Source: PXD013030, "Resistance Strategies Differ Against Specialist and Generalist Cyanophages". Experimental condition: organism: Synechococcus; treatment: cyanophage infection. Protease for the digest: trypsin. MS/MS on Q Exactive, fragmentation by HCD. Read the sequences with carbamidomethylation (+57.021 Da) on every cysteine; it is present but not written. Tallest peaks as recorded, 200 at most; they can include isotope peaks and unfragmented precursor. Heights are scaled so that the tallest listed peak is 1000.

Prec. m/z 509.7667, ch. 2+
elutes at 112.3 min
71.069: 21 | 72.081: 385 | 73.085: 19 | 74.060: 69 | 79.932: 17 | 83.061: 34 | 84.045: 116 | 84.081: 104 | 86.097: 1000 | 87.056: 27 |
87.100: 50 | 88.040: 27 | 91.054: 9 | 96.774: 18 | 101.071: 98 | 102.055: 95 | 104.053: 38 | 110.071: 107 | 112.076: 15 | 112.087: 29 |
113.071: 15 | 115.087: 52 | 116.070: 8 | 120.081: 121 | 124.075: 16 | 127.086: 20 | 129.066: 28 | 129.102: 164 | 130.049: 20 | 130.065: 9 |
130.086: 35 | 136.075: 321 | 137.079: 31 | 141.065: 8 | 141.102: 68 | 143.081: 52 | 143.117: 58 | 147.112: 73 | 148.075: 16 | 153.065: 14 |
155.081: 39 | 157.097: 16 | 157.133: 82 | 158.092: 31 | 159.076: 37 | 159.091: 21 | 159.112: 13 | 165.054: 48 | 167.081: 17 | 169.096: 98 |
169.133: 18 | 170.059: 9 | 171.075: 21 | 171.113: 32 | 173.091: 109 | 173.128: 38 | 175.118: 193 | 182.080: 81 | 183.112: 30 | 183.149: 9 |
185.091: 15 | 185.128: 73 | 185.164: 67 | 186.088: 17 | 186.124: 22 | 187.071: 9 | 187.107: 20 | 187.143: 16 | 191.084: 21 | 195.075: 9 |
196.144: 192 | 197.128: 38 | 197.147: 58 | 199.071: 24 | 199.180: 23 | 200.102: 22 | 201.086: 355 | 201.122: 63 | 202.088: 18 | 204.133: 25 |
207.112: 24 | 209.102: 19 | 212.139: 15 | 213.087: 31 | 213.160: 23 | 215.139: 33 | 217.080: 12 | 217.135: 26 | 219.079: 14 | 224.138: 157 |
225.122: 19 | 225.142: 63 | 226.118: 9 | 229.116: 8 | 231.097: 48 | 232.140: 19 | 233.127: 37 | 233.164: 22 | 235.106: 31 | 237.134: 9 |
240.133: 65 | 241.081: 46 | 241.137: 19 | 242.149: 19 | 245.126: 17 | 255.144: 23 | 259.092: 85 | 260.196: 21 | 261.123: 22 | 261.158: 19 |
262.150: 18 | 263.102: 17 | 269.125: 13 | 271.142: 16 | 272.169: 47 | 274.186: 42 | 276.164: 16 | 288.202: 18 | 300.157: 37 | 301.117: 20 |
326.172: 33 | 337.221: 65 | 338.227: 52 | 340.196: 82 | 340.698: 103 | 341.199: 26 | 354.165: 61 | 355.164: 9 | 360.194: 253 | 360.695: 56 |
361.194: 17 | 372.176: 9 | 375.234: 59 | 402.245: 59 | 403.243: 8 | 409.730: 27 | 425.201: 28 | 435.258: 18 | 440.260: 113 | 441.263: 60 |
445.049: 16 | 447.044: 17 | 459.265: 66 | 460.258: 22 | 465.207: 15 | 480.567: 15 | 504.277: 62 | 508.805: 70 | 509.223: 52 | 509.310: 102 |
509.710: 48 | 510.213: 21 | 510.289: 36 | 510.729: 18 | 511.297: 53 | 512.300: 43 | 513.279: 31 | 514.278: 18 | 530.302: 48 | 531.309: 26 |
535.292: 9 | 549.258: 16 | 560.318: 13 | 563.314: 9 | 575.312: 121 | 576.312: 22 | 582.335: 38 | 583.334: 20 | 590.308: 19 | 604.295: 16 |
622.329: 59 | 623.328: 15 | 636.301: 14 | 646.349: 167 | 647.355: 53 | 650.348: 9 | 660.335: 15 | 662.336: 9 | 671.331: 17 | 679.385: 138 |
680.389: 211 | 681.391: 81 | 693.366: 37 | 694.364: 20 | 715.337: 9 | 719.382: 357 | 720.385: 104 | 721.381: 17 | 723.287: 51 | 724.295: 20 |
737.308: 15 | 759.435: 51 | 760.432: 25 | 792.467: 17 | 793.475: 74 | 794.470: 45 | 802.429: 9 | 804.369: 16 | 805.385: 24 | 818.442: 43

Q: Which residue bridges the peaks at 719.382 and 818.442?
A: For a gap of 99.060, the match is valine (V), with residue mass 99.068.

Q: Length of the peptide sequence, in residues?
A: 9 residues long.

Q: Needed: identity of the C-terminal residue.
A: R, arginine.

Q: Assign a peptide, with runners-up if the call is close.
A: AEVPYGLNR (near certain)

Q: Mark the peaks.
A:
86.097 immonium L/I
72.081 immonium V
719.382 y6
201.086 b2
136.075 immonium Y
360.194 y6^2+
175.118 y1
84.045 immonium E-H2O
173.091 a2
720.385 y6 isotope
102.055 immonium E
459.265 y4
622.329 y5
402.245 y3
360.695 y6^2+ isotope
87.100 immonium L/I isotope
818.442 y7
300.157 b3
326.172 int(EVP)
158.092 y1-NH3
137.079 immonium Y isotope
112.087 immonium R-NH3
87.056 immonium N
409.730 y7^2+
73.085 immonium V isotope
202.088 b2 isotope
361.194 y6^2+ 2nd isotope
623.328 y5 isotope